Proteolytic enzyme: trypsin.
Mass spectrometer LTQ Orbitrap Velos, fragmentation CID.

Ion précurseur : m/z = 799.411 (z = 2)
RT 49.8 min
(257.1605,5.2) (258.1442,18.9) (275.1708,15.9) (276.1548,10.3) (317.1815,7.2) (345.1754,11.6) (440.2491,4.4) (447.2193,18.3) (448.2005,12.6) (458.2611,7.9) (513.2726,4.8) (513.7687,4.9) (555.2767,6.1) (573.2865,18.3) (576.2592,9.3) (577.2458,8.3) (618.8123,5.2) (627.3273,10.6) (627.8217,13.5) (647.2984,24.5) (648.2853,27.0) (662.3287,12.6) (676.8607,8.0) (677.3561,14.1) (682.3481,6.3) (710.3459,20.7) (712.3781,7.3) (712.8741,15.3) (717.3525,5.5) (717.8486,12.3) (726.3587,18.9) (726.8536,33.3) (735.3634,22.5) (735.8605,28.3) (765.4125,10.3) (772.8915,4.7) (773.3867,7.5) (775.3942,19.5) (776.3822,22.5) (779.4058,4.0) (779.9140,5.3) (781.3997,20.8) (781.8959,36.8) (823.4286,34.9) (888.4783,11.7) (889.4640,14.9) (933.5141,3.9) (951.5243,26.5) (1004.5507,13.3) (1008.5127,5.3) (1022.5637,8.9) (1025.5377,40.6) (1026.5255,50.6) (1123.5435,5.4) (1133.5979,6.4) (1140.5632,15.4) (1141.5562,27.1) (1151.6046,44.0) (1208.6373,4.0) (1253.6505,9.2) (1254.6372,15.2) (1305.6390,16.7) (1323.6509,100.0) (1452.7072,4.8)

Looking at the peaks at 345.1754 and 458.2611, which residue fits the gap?
The distance between the peaks is 113.0857, which fits the residue mass of leucine or isoleucine (L/I), 113.0841.

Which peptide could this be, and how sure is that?
* SSAVLDHLKAEGDQK, 99%

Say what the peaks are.
1323.6509 b13
1151.6046 b11
1025.5377 y9
823.4286 b8
726.8536 b14++ isotope
951.5243 b9
647.2984 y6
710.3459 b7
775.3942 y7
258.1442 y2-NH3
726.3587 b14++
573.2865 b6
447.2193 y4
1305.6390 b13-H2O
275.1708 y2
1140.5632 y10
1004.5507 b10-H2O
662.3287 b13++
717.8486 b14-NH3++
888.4783 y8
345.1754 b4
627.3273 y11++
576.2592 y5
1253.6505 y11
1022.5637 b10
676.8607 y12++
458.2611 b5
712.3781 y13++
317.1815 a4
1133.5979 b11-H2O
682.3481 a7
555.2767 b6-H2O
717.3525 b14-H2O++
1123.5435 y10-NH3
1008.5127 y9-NH3
257.1605 y2-H2O
618.8123 y11-NH3++
513.2726 y9++
440.2491 b5-H2O
933.5141 b9-H2O

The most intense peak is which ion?
m/z 1323.6509: b13, the first 13 residues (SSAVLDHLKAEGD), charge 1+.

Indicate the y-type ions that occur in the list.
y2, y4, y5, y6, y7, y8, y9, y10, y11, y12 and y13.

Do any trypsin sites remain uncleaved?
The peptide has 1, after K9.